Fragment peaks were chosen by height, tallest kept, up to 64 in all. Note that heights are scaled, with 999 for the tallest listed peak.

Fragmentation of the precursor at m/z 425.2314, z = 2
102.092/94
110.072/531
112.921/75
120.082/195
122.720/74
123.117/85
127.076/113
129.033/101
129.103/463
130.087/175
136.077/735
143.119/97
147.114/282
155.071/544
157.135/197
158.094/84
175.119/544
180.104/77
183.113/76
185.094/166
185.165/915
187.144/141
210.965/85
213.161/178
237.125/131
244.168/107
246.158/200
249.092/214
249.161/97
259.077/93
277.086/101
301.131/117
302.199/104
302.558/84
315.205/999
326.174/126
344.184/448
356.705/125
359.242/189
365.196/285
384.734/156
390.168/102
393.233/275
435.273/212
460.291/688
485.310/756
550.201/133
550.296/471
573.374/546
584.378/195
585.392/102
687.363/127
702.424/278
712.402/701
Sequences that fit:
* M[+15.9949]ELTLAR (secure, 99%)
PTMs: oxidation on M1
Calculated mass: 848.4426 Da
Share of listed intensity explained: 27%
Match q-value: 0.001
Organism: Saccharomyces cerevisiae
Measured neutral mass: 848.448 Da
Order taken from the database: none
Peak assignments: 460.29 [y4], 573.37 [y5], 175.12 [y1], 344.18 [int. ELT], 702.42 [y6], 393.23 [parent-CH4SO++], 249.09 [a2], 246.16 [y2], 359.24 [y3], 326.17 [b3-CH4SO], 390.17 [b3], 277.09 [b2], 259.08 [b2-H2O], 158.09 [y1-NH3]

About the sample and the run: This one is from Saccharomyces cerevisiae. Sample details: material: mitochondria; genotype: fmp40 deletion; method: Orbitrap Exploris 480, DDA positive mode. The digestion used trypsin. Precursor fragmentation: HCD.